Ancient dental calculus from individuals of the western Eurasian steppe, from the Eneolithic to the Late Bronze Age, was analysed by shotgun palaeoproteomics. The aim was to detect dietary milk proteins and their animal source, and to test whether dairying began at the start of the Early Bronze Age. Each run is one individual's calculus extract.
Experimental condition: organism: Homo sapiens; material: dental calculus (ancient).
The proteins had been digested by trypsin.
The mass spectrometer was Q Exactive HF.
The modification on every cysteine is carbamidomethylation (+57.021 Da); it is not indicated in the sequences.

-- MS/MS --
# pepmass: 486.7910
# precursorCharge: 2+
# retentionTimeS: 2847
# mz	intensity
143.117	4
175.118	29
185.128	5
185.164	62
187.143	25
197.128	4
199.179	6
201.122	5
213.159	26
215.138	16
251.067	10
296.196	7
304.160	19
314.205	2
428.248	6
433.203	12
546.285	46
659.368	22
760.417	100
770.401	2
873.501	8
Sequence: VLTILEER
Estimated confidence: 0.99
Modified residues: none; Monoisotopic mass: 971.5651 Da; Explained intensity: 92%; Bonds covered: 7 of 7; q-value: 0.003; Precursor neutral mass: 971.567 Da
Fragment ions: 175.118 y_1, 185.164 a_2, 187.143 int(LT-CO), 197.128 int(LT-H2O), 213.159 b_2, 215.138 int(LT), 296.196 b_3-H2O, 304.160 y_2, 314.205 b_3, 428.248 y_7-H2O++, 433.203 y_3, 546.285 y_4, 659.368 y_5, 760.417 y_6, 873.501 y_7